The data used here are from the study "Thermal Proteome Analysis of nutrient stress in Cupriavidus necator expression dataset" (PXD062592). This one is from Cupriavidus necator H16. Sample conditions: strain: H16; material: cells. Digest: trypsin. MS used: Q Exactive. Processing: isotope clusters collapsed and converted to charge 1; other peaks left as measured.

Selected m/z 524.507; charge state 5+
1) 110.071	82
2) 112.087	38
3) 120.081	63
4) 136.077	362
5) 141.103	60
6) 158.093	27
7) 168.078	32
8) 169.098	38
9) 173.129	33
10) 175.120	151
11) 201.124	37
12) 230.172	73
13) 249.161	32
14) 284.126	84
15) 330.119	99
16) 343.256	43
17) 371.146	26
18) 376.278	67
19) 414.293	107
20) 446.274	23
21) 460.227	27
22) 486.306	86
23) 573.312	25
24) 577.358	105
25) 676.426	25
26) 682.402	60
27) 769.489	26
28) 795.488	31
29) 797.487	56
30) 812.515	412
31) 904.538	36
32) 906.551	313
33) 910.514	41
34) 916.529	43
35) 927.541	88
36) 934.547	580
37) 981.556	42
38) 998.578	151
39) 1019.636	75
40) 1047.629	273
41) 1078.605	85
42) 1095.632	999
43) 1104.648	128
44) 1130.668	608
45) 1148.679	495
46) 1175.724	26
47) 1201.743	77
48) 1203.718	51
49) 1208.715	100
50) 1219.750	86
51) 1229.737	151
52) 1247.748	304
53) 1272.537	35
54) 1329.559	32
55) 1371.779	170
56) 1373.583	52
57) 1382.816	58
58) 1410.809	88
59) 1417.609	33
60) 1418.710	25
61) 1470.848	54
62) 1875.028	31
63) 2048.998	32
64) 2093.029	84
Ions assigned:
  110.07 H immonium
  112.09 R-NH3 immonium
  136.08 Y immonium
  141.10 internal PA-CO
  158.09 y1-NH3
  169.10 internal PA
  173.13 internal LS-CO
  175.12 y1
  201.12 internal LS
  230.17 tag ion
  284.13 internal PAD
  486.31 y4
  682.40 y6-NH3
  769.49 a5
  795.49 y7-NH3
  797.49 b5
  812.52 y7
  906.55 a6
  910.51 y8-NH3
  916.53 b6-H2O
  927.54 y8
  934.55 b6
  981.56 y9-NH3
  998.58 y9
  1019.64 a7
  1047.63 b7
  1078.61 y10-NH3
  1095.63 y10
  1130.67 b8-H2O
  1148.68 b8
  1208.72 y11
  1219.75 a9
  1229.74 b9-H2O
  1247.75 b9
  1371.78 y12
  1382.82 a10
  1410.81 b10
  1470.85 y13
Best candidate: [TMT6plex]-NRPLSHITVYLPADLGRPITR
Probability correct: 98%
Chemical formula: C115[13C]4H197N34[15N]O31
Calculated mass: 2617.5019 Da
Taxon: Cupriavidus necator
Precursor neutral mass: 2617.499 Da
Order taken from the database: N1-S5, L15-R17, P18-T20